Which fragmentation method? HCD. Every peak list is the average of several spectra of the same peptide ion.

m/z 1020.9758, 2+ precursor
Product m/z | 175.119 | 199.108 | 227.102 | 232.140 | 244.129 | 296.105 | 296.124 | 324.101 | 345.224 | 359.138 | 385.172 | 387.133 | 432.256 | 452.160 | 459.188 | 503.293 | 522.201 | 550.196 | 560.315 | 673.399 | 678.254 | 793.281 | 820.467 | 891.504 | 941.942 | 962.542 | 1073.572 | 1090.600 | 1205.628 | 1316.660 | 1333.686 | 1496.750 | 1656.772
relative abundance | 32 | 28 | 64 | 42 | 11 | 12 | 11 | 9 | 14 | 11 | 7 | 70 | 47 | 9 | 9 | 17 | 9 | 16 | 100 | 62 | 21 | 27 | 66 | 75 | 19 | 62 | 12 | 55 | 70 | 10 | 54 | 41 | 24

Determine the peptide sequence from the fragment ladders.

The neutral mass calculated from the precursor m/z 1020.9758 and charge 2+ is 2039.937 Da.

y ladder, read from the C-terminal end, beginning with water plus a proton (19.018):
y1 175.119: +156.101 = R
y2 232.140: +57.021 = G
y3 345.224: +113.084 = L/I
y4 432.256: +87.032 = S
y5 503.293: +71.037 = A
y6 560.315: +57.022 = G
y7 673.399: +113.084 = L/I
y8 820.467: +147.068 = F
y9 891.504: +71.037 = A
y10 962.542: +71.038 = A
y11 1090.600: +128.058 = Q
y12 1205.628: +115.028 = D
y13 1333.686: +128.058 = Q
y14 1496.750: +163.064 = Y
y? 1656.772: +160.022 = perhaps C + G (order unknown)
Delta mass, final y ion to intact peptide (MH+): 384.17 = a gap of unknown composition

Together the steps give (384.17 Da)(160.022 Da)YQDQAAFLGASLGR, with each open stretch written as its mass. Read L as L or I.

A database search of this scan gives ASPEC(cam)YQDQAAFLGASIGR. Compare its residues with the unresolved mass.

384.17 Da is ASPE, whose residues add up to 384.164.
160.022 Da is C(cam), whose residues add up to 160.031.
Total: 2039.937 Da calculated, 2039.937 Da from the precursor.

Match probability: 0.99
Fragment ions:
y1	175.119
y2	232.140
y3	345.224
y4	432.256
y5	503.293
y6	560.315
y7	673.399
y8	820.467
y9	891.504
y10	962.542
y11	1090.600
y12	1205.628
y13	1333.686
y14	1496.750
y15	1656.772
y17++	941.942
b4	385.172
y11-NH3	1073.572
y13-NH3	1316.660
internal-PE-CO	199.108
internal-PE	227.102
internal-C(cam)Y-CO	296.105
internal-C(cam)Y	324.101
internal-PEC(cam)	387.133
internal-C(cam)YQ	452.160
internal-PEC(cam)Y	550.196
internal-PEC(cam)YQ	678.254
internal-PEC(cam)YQD	793.281